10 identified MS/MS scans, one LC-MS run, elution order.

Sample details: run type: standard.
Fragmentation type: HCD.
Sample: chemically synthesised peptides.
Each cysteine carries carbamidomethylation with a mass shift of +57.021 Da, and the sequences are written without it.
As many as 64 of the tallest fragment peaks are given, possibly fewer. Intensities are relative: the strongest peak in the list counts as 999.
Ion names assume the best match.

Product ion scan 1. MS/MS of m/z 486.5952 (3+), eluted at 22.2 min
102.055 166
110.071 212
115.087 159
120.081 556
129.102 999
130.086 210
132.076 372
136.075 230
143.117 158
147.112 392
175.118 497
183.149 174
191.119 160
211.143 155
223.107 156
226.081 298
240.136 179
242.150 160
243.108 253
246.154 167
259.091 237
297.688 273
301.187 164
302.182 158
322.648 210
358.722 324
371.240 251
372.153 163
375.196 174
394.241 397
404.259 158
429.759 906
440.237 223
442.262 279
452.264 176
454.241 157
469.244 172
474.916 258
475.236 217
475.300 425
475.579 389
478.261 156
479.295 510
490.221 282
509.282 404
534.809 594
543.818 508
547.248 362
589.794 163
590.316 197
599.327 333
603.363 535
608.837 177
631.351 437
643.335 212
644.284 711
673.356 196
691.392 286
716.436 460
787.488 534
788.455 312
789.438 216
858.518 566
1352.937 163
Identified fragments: 175.12 [y1 +R], 404.26 [y3 +KT], 475.30 [y4 +A], 603.36 [y5 +Q], 302.18 [y5^2], 716.44 [y6 +L], 358.72 [y6^2], 787.49 [y7 +A], 394.24 [y7^2], 858.52 [y8 +A], 429.76 [y8^2], 479.30 [y9^2 +V], 543.82 [y10^2 +E], 243.11 [b2 +NQ], 372.15 [b3 +E], 534.81 [y10-H2O^2], 599.33 [y11-H2O^2], 226.08 [b2-NH3], 242.15 [int(VAA)], 301.19 [int(AKT)], 102.06 [immonium E]
Match: NQEEVAALQAKTR
Assignment confidence: 0.99
Theoretical neutral mass: 1456.7634 Da

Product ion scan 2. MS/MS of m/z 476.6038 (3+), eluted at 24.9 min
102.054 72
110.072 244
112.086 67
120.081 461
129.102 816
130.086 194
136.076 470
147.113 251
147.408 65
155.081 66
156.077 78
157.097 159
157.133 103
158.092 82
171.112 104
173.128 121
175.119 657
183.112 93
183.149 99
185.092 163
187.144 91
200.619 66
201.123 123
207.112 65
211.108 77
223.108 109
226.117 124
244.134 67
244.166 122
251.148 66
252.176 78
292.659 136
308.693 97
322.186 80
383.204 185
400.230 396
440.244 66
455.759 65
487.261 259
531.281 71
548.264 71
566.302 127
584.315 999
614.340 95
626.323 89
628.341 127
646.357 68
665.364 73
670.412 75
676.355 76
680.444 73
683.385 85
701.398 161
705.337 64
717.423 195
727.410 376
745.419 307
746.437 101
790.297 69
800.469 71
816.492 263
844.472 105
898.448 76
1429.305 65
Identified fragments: 175.12 [y1 +R], 400.23 [y3 +PQ], 200.62 [y3^2], 487.26 [y4 +S], 244.13 [y4^2], 584.32 [y5 +P], 292.66 [y5^2], 683.39 [y6 +V], 531.28 [b5], 745.42 [b7 +IT], 844.47 [b8 +V], 158.09 [y1-NH3], 383.20 [y3-NH3], 566.30 [y5-H2O], 665.36 [y6-H2O], 727.41 [b7-H2O], 717.42 [a7], 816.49 [a8], 112.09 [immonium R-NH3]
Match: VSTRSITVPSPQR
Assignment confidence: 0.90
Other contenders: VTSRSITVPSPQR, probability 0.10
Theoretical neutral mass: 1426.7892 Da

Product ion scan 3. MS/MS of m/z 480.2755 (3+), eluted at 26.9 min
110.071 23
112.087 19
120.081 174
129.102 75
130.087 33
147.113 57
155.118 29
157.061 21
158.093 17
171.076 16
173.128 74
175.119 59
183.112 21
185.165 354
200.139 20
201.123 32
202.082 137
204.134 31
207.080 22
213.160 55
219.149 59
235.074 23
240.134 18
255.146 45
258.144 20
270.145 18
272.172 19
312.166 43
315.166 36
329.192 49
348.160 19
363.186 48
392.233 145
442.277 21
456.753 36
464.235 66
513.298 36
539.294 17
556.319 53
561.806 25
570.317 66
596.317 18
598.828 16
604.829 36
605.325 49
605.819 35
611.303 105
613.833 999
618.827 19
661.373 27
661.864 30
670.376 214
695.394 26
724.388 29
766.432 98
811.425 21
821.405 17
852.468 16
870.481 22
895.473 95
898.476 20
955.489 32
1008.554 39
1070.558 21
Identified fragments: 175.12 [y1 +R], 272.17 [y2 +P], 329.19 [y3 +G], 442.28 [y4 +L], 556.32 [y5 +N], 392.23 [y7^2 +AR], 456.75 [y8^2 +E], 513.30 [y9^2 +L], 570.32 [y10^2 +N], 613.83 [y11^2 +S], 670.38 [y12^2 +I], 213.16 [b2 +VI], 158.09 [y1-NH3], 255.15 [y2-NH3], 312.17 [y3-NH3], 539.29 [y5-NH3], 695.39 [y6-NH3], 766.43 [y7-NH3], 895.47 [y8-NH3], 1008.55 [y9-NH3], 561.81 [y10-NH3^2], 604.83 [y11-H2O^2], 605.33 [y11-NH3^2], 661.37 [y12-H2O^2], 661.86 [y12-NH3^2], 185.17 [a2], 173.13 [int(IS-CO)], 183.11 [int(IS-H2O)], 201.12 [int(IS)], 202.08 [int(SN)], 315.17 [int(ISN)], 112.09 [immonium R-NH3]
Match: VISNLEARNLGPR
Assignment confidence: 0.99
Theoretical neutral mass: 1437.8052 Da

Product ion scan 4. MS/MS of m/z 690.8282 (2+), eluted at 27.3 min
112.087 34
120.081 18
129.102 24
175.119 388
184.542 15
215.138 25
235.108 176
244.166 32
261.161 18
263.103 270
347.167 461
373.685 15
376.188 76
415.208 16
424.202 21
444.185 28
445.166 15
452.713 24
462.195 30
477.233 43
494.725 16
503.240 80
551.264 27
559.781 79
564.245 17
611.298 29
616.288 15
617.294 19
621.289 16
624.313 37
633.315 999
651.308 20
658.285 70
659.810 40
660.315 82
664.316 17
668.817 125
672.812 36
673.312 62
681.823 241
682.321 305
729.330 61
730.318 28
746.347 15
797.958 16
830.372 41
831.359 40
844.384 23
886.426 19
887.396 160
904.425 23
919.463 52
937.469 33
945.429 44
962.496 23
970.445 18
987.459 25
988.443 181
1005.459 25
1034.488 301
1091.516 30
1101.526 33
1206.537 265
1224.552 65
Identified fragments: 175.12 [y1 +R], 347.17 [y3 +GD], 462.20 [y4 +D], 746.35 [y7 +AGR], 373.69 [y7^2], 424.20 [y8^2 +T], 904.43 [y9 +G], 452.71 [y9^2], 1005.46 [y10 +T], 503.24 [y10^2], 559.78 [y11^2 +L], 633.32 [y12^2 +F], 263.10 [b2 +DF], 376.19 [b3 +L], 477.23 [b4 +T], 919.46 [b9], 1034.49 [b10 +D], 1091.52 [b11 +G], 1206.54 [b12 +D], 444.19 [y4-H2O], 445.17 [y4-NH3], 658.29 [y6-NH3], 729.33 [y7-NH3], 830.37 [y8-NH3], 886.43 [y9-H2O], 887.40 [y9-NH3], 987.46 [y10-H2O], 988.44 [y10-NH3], 494.73 [y10-NH3^2], 1101.53 [y11-NH3], 551.26 [y11-NH3^2], 624.31 [y12-H2O^2], 617.29 [b6-H2O], 235.11 [a2], 681.82 [p-H2O^2], 682.32 [p-NH3^2], 215.14 [int(LT)], 261.16 [int(FL)], 112.09 [immonium R-NH3], 120.08 [immonium F]
Match: DFLTGTAGRDGDR
Assignment confidence: 0.99
Theoretical neutral mass: 1379.6430 Da

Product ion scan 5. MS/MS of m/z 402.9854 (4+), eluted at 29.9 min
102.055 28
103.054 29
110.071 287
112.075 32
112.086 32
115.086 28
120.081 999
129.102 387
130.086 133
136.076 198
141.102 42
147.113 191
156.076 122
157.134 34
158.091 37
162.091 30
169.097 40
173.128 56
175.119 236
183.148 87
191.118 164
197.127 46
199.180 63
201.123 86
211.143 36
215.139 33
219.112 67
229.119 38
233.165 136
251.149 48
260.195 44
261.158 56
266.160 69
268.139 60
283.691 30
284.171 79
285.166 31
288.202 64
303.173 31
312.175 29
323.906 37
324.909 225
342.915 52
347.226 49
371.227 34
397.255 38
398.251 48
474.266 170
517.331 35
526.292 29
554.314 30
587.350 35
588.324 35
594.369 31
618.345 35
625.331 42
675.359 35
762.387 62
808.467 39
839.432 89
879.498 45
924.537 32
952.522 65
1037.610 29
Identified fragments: 147.11 [y1 +K], 284.17 [y2 +H], 397.26 [y3 +I], 526.29 [y4 +E], 554.31 [y9^2], 618.35 [y10^2 +Q], 261.16 [b2 +FL], 129.10 [y1-H2O], 130.09 [y1-NH3], 266.16 [y2-H2O], 233.17 [a2], 398.25 [int(LQR)], 102.06 [immonium E], 110.07 [immonium H], 112.09 [immonium R-NH3], 120.08 [immonium F]
Match: FLLQRPVTQEIHK
Assignment confidence: 0.99
Theoretical neutral mass: 1607.9148 Da

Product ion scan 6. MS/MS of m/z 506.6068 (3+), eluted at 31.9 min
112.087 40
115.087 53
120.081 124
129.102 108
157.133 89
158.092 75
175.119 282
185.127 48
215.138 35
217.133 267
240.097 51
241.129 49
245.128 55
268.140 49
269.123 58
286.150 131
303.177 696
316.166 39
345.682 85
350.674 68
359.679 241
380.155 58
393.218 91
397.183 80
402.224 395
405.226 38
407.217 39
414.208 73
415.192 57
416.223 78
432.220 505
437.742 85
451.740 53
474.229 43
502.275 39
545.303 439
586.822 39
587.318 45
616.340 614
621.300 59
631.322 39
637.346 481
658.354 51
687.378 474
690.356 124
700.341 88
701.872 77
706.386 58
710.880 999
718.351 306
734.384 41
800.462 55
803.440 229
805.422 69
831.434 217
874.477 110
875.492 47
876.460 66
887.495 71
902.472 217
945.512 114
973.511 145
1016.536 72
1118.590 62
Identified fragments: 175.12 [y1 +R], 303.18 [y2 +Q], 432.22 [y3 +E], 545.30 [y4 +I], 616.34 [y5 +A], 687.38 [y6 +A], 800.46 [y7 +L], 887.50 [y8 +S], 1016.54 [y9 +E], 586.82 [y10^2 +R], 637.35 [y11^2 +T], 710.88 [y12^2 +F], 245.13 [b2 +PF], 502.28 [b4 +TR], 631.32 [b5 +E], 316.17 [b5^2], 718.35 [b6 +S], 359.68 [b6^2], 831.43 [b7 +L], 416.22 [b7^2], 902.47 [b8 +A], 451.74 [b8^2], 973.51 [b9 +A], 158.09 [y1-NH3], 286.15 [y2-NH3], 414.21 [y3-H2O], 415.19 [y3-NH3], 701.87 [y12-H2O^2], 700.34 [b6-H2O], 350.67 [b6-H2O^2], 407.22 [b7-H2O^2], 217.13 [a2], 690.36 [a6], 803.44 [a7], 874.48 [a8], 945.51 [a9], 157.13 [int(LA-CO)], 185.13 [int(LA)], 405.23 [int(FTR)], 474.23 [int(TRES)], 112.09 [immonium R-NH3], 120.08 [immonium F], 587.32 [y10^2+i]
Match: PFTRESLAAIEQR
Assignment confidence: 0.99
Theoretical neutral mass: 1516.7998 Da

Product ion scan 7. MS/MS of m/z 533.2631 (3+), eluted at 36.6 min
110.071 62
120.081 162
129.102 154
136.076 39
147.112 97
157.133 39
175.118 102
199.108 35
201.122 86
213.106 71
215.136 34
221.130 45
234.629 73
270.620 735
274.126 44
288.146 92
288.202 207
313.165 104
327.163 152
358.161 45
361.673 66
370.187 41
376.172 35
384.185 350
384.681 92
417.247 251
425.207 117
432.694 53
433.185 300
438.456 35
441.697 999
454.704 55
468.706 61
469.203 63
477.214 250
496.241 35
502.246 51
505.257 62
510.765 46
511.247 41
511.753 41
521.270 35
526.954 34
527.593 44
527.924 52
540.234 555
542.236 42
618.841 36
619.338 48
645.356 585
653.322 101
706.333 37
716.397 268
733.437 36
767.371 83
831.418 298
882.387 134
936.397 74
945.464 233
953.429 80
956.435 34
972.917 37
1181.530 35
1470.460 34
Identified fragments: 175.12 [y1 +R], 288.20 [y2 +L], 417.25 [y3 +E], 645.36 [y5 +LD], 716.40 [y6 +A], 831.42 [y7 +D], 945.46 [y8 +N], 288.15 [b2 +RM], 425.21 [b3 +H], 213.11 [b3^2], 540.23 [b4 +D], 270.62 [b4^2], 653.32 [b5 +L], 327.16 [b5^2], 767.37 [b6 +N], 384.19 [b6^2], 882.39 [b7 +D], 441.70 [b7^2], 953.43 [b8 +A], 477.21 [b8^2], 1181.53 [b10 +LD], 521.27 [y9-NH3^2], 432.69 [b7-H2O^2], 433.19 [b7-NH3^2], 936.40 [b8-NH3], 468.71 [b8-NH3^2], 527.59 [p-NH3^3], 358.16 [int(LDE)], 110.07 [immonium H], 527.92 [p-NH3^3+i]
Match: RMHDLNDALDELR
Assignment confidence: 0.99
Theoretical neutral mass: 1596.7678 Da

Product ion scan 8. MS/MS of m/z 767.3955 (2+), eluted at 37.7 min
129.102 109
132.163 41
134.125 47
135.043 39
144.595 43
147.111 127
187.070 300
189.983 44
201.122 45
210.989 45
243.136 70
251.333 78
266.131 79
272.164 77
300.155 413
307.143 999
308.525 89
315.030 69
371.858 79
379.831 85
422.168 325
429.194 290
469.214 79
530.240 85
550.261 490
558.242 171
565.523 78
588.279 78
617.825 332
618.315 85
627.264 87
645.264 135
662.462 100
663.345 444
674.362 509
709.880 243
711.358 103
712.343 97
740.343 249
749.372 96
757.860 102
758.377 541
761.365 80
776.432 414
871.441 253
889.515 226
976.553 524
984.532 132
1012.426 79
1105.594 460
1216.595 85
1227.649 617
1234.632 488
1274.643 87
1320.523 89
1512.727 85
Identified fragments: 147.11 [y1 +K], 307.14 [y2 +C], 422.17 [y3 +D], 550.26 [y4 +K], 663.35 [y5 +L], 776.43 [y6 +L], 889.52 [y7 +L], 976.55 [y8 +S], 1105.59 [y9 +E], 1234.63 [y10 +E], 617.83 [y10^2], 674.36 [y11^2 +L], 709.88 [y12^2 +A], 187.07 [b2 +DA], 300.16 [b3 +L], 429.19 [b4 +E], 558.24 [b5 +E], 645.26 [b6 +S], 871.44 [b8 +LL], 984.53 [b9 +L], 1227.65 [b11 +KD], 129.10 [y1-H2O], 627.26 [b6-H2O], 740.34 [b7-H2O], 272.16 [a3], 758.38 [p-H2O^2], 201.12 [int(SL)]
Match: DALEESLLLKDCK
Assignment confidence: 0.99
Theoretical neutral mass: 1532.7756 Da

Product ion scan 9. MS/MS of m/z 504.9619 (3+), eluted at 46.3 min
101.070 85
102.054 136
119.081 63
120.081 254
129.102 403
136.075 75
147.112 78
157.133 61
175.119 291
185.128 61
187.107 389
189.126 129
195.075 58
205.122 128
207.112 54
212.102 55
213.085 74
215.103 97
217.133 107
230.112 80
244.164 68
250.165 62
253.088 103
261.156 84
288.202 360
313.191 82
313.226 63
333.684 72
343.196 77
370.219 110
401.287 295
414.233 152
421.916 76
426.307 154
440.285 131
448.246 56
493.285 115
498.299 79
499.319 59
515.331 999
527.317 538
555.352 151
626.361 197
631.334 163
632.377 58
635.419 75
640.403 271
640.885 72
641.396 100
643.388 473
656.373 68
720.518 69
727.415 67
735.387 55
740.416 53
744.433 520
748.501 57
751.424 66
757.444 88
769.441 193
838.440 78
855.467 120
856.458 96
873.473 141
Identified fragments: 175.12 [y1 +R], 288.20 [y2 +L], 401.29 [y3 +L], 515.33 [y4 +N], 643.39 [y5 +Q], 744.43 [y6 +T], 873.47 [y7 +E], 215.10 [b2 +DV], 343.20 [b3 +K], 414.23 [b4 +A], 527.32 [b5 +L], 640.40 [b6 +L], 769.44 [b7 +E], 498.30 [y4-NH3], 626.36 [y5-NH3], 727.42 [y6-NH3], 855.47 [y7-H2O], 856.46 [y7-NH3], 640.89 [y11-H2O^2], 751.42 [b7-H2O], 187.11 [a2], 499.32 [a5], 157.13 [int(AL-CO)], 185.13 [int(AL)], 212.10 [int(TQ-H2O)], 230.11 [int(TQ)], 426.31 [int(KALL)], 101.07 [immonium Q], 102.05 [immonium E]
Match: DVKALLETQNLLR
Assignment confidence: 0.99
Theoretical neutral mass: 1511.8671 Da

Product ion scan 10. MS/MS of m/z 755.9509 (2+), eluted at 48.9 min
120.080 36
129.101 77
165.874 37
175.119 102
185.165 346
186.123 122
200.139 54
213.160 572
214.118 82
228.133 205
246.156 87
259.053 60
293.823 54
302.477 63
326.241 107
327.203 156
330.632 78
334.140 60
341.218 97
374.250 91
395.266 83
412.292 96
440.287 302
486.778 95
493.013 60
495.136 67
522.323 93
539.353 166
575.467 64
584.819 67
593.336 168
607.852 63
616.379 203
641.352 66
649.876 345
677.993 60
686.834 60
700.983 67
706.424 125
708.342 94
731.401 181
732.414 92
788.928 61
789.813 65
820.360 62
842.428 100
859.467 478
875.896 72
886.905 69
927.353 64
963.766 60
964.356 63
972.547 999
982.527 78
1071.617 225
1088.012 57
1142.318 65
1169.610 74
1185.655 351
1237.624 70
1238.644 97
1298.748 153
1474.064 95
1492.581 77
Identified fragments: 175.12 [y1 +R], 246.16 [y2 +A], 374.25 [y3 +K], 616.38 [y5 +LE], 731.40 [y6 +D], 859.47 [y7 +Q], 972.55 [y8 +I], 486.78 [y8^2], 1071.62 [y9 +V], 1185.66 [y10 +N], 593.34 [y10^2], 1298.75 [y11 +L], 649.88 [y11^2], 706.42 [y12^2 +L], 213.16 [b2 +VL], 326.24 [b3 +L], 440.29 [b4 +N], 539.35 [b5 +V], 842.43 [y7-NH3], 584.82 [y10-NH3^2], 641.35 [y11-NH3^2], 522.32 [b5-NH3], 185.17 [a2], 412.29 [a4], 186.12 [int(NV-CO)], 200.14 [int(KA)], 214.12 [int(NV)], 228.13 [int(LN)], 327.20 [int(LNV)], 341.22 [int(LLN)]
Match: VLLNVIQDLEKAR
Assignment confidence: 0.99
Theoretical neutral mass: 1509.8879 Da